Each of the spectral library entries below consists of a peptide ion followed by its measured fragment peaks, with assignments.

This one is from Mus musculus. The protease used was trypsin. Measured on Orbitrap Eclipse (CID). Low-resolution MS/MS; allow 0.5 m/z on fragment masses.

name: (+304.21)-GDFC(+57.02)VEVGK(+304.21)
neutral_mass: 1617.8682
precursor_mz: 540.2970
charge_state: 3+
data:
  - [201.1, 1]
  - [229.2, 4]
  - [254.6, 2]
  - [304.3, 6]
  - [305.1, 1]
  - [343.1, 4]
  - [359.9, 2]
  - [368.8, 6]
  - [370.2, 2]
  - [374.6, 2]
  - [384.8, 3]
  - [388.4, 4]
  - [389.7, 1]
  - [392.8, 5]
  - [396.8, 15]
  - [405.4, 1]
  - [417.8, 4]
  - [418.5, 3, "y5^2"]
  - [426.3, 3]
  - [427.2, 1]
  - [431.3, 3]
  - [441.2, 2]
  - [441.8, 2]
  - [442.4, 32, "b5^2"]
  - [450.3, 2]
  - [451.5, 52, "y1"]
  - [452.8, 2]
  - [453.5, 4]
  - [457.6, 2]
  - [468.4, 2]
  - [469.3, 3]
  - [470.5, 3]
  - [471.2, 4]
  - [471.8, 2]
  - [475.0, 1]
  - [476.9, 2]
  - [478.0, 1]
  - [483.4, 3]
  - [485.8, 2]
  - [490.6, 7]
  - [491.7, 3]
  - [499.8, 11]
  - [502.7, 3]
  - [506.9, 77, "b6^2"]
  - [508.5, 100, "y2"]
  - [510.1, 8]
  - [513.7, 1]
  - [514.4, 6]
  - [518.9, 20]
  - [520.7, 1]
  - [522.3, 3]
  - [524.3, 2]
  - [524.9, 3]
  - [526.5, 4]
  - [527.2, 7]
  - [528.2, 33]
  - [530.5, 3]
  - [531.3, 11]
  - [532.0, 3]
  - [534.2, 2]
  - [547.0, 2]
  - [548.9, 2]
  - [550.4, 7]
  - [551.5, 2]
  - [552.4, 3]
  - [554.5, 4]
  - [556.3, 47, "b7^2"]
  - [563.6, 5]
  - [564.5, 12]
  - [565.5, 3]
  - [566.3, 2]
  - [570.1, 5]
  - [576.0, 2]
  - [583.3, 2]
  - [584.7, 59, "b8^2"]
  - [585.7, 2]
  - [586.1, 2]
  - [607.5, 16, "y3"]
  - [618.3, 3]
  - [630.8, 2]
  - [640.4, 4]
  - [647.5, 2]
  - [677.8, 3]
  - [682.3, 2]
  - [683.4, 3]
  - [684.3, 1]
  - [688.8, 1]
  - [693.4, 3]
  - [696.9, 7]
  - [736.6, 9, "y4"]
  - [737.4, 4]
  - [754.4, 3]
  - [784.3, 13, "b4"]
  - [795.2, 2]
  - [851.3, 3]
  - [880.4, 1]
  - [883.4, 7, "b5"]
  - [905.6, 2]
  - [920.5, 1]
  - [1012.7, 17, "b6"]
Certainty: very strong

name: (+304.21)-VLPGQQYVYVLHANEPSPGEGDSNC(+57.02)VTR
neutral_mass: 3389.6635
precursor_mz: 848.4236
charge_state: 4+
data:
  - [284.0, 2]
  - [400.5, 2]
  - [404.3, 2]
  - [411.2, 3]
  - [463.7, 1]
  - [464.2, 3]
  - [464.8, 2]
  - [517.4, 8]
  - [535.2, 2]
  - [545.8, 8, "b7^2"]
  - [546.4, 3]
  - [587.5, 6]
  - [595.5, 5]
  - [596.2, 34, "y11^2"]
  - [596.9, 29]
  - [598.1, 2]
  - [640.2, 2]
  - [641.3, 2]
  - [649.2, 3, "y5"]
  - [670.3, 2]
  - [672.7, 3]
  - [676.9, 6]
  - [679.1, 2]
  - [688.5, 50, "y13^2"]
  - [691.0, 3]
  - [717.5, 1]
  - [726.8, 8]
  - [734.4, 3]
  - [736.3, 4, "y6"]
  - [737.3, 1, "y6 13C"]
  - [753.0, 8, "y14^2"]
  - [761.0, 2]
  - [768.5, 3]
  - [782.9, 2]
  - [790.5, 1]
  - [799.4, 4, "b5"]
  - [804.8, 1]
  - [809.8, 2, "y15^2"]
  - [813.3, 2]
  - [813.7, 1]
  - [814.7, 4]
  - [817.0, 2]
  - [823.0, 6]
  - [827.2, 2]
  - [828.4, 3]
  - [835.5, 3]
  - [836.5, 1]
  - [887.4, 5]
  - [893.2, 2]
  - [898.7, 2]
  - [904.6, 2]
  - [905.6, 2]
  - [908.4, 16, "y8"]
  - [909.4, 6, "y8 13C"]
  - [910.5, 1]
  - [913.8, 3, "y17^2"]
  - [914.7, 4]
  - [927.5, 3, "b6"]
  - [928.3, 2, "b6 13C"]
  - [943.9, 11, "b14^2"]
  - [944.6, 8]
  - [945.3, 2]
  - [947.3, 2]
  - [953.5, 3]
  - [959.3, 4]
  - [970.5, 2]
  - [1000.5, 2]
  - [1003.3, 2]
  - [1006.3, 2]
  - [1008.9, 100, "b15^2"]
  - [1010.1, 3]
  - [1011.5, 2]
  - [1015.6, 2]
  - [1019.9, 2, "y19^2"]
  - [1020.7, 4]
  - [1037.3, 2]
  - [1057.3, 1]
  - [1073.1, 3]
  - [1078.4, 2]
  - [1087.0, 1]
  - [1091.3, 3]
  - [1092.0, 10, "b17-H2O^2 or b17-NH3^2"]
  - [1092.6, 9, "y20-H2O^2"]
  - [1093.5, 3]
  - [1094.4, 4, "y10"]
  - [1100.4, 27, "b17^2"]
  - [1101.4, 81, "y20^2"]
  - [1102.8, 1]
  - [1142.2, 2]
  - [1143.0, 3]
  - [1150.9, 4]
  - [1151.7, 9]
  - [1191.5, 7, "y11"]
  - [1192.5, 4, "y11 13C"]
  - [1224.1, 2]
  - [1232.3, 2]
  - [1233.1, 6]
  - [1242.5, 4]
  - [1278.5, 2, "y12"]
  - [1375.7, 1]
Certainty: very strong

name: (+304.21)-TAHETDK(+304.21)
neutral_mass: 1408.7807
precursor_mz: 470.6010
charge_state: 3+
data:
  - [266.9, 1]
  - [275.2, 1]
  - [283.7, 5]
  - [293.7, 7]
  - [305.1, 2]
  - [307.8, 49, "b3^2"]
  - [310.2, 1]
  - [323.3, 1]
  - [327.9, 2]
  - [357.8, 1]
  - [358.2, 7]
  - [358.8, 3]
  - [363.1, 2]
  - [372.2, 66, "b4^2"]
  - [372.9, 7]
  - [373.7, 1]
  - [377.1, 1]
  - [380.8, 12]
  - [388.3, 7]
  - [389.8, 4]
  - [398.8, 2]
  - [400.8, 8]
  - [406.4, 6, "b1"]
  - [412.7, 4]
  - [413.9, 7]
  - [415.8, 7]
  - [419.5, 1]
  - [422.0, 1]
  - [422.9, 34, "b5^2"]
  - [434.7, 1]
  - [435.7, 100]
  - [436.5, 3]
  - [437.7, 6]
  - [440.7, 2]
  - [442.0, 2]
  - [444.3, 10]
  - [445.0, 3]
  - [447.7, 12]
  - [449.2, 7]
  - [450.1, 6]
  - [451.4, 26, "y1"]
  - [453.0, 2]
  - [453.6, 1]
  - [454.7, 11]
  - [455.4, 3]
  - [455.9, 2]
  - [456.4, 1]
  - [457.1, 2]
  - [458.0, 2]
  - [458.7, 16]
  - [459.7, 3]
  - [460.3, 4]
  - [461.5, 3]
  - [462.1, 3]
  - [463.5, 1]
  - [463.9, 2]
  - [464.6, 88, "parent-H2O^3"]
  - [477.3, 19, "b2"]
  - [480.3, 10, "b6^2"]
  - [487.0, 1]
  - [489.8, 3]
  - [529.5, 1]
  - [533.8, 2]
  - [535.3, 4]
  - [544.2, 2]
  - [548.0, 4]
  - [549.6, 5]
  - [553.1, 1]
  - [565.4, 2]
  - [566.5, 30, "y2"]
  - [568.8, 1]
  - [575.6, 3]
  - [586.4, 1]
  - [587.2, 1]
  - [589.7, 3]
  - [601.4, 2]
  - [608.0, 1]
  - [612.2, 1]
  - [614.4, 18, "b3"]
  - [615.2, 2]
  - [615.8, 3]
  - [616.7, 13]
  - [617.4, 6]
  - [618.6, 2]
  - [620.2, 2]
  - [626.0, 40]
  - [627.1, 2]
  - [628.0, 4]
  - [640.4, 3]
  - [649.3, 2]
  - [665.5, 3]
  - [666.3, 3]
  - [667.5, 55, "y3"]
  - [668.5, 6, "y3 13C"]
  - [680.2, 2]
  - [743.4, 1]
  - [778.4, 3]
  - [796.4, 14, "y4"]
  - [797.5, 4, "y4 13C"]
  - [800.2, 1]
Certainty: very strong